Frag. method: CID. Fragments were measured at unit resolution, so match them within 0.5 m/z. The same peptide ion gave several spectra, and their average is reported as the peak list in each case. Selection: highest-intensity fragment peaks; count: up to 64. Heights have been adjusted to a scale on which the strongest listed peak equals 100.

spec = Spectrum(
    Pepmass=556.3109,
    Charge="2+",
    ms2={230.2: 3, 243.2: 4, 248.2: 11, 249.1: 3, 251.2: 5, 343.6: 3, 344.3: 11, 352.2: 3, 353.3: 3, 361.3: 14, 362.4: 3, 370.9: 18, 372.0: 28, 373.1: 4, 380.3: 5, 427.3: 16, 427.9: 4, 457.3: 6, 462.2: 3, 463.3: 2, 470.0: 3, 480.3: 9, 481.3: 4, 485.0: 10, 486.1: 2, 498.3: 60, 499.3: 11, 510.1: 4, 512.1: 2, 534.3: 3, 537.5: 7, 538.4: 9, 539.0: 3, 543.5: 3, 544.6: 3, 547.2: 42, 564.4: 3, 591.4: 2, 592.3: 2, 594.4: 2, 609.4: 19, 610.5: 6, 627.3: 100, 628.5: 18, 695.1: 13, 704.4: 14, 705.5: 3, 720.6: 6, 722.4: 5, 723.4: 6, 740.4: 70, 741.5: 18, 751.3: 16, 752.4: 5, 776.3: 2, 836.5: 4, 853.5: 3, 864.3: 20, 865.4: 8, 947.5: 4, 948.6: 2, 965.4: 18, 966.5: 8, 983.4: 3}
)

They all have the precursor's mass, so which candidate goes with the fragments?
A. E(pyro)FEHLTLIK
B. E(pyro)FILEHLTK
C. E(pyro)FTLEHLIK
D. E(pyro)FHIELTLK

Candidate B. Tally of matched b and y ions: 5 for A, 13 for B, 6 for C and 5 for D.

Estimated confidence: confident
Annotated peaks: 248.2: y2, 361.3: y3, 498.3: y4, 627.3: y5, 740.4: y6, 370.9: y6++, 853.5: y7, 427.3: y7++, 372.0: b3, 485.0: b4, 751.3: b6, 864.3: b7, 965.4: b8, 480.3: y4-H2O, 609.4: y5-H2O, 722.4: y6-H2O, 983.4: y8-NH3, 947.5: b8-H2O, 344.3: a3 or y3-NH3, 547.2: prec-H2O++, 362.4: y3 13C, 373.1: b3 13C, 486.1: b4 13C, 499.3: y4 13C, 610.5: y5-H2O 13C, 741.5: y6 13C, 752.4: b6 13C, 865.4: b7 13C, 948.6: b8-H2O 13C, 966.5: b8 13C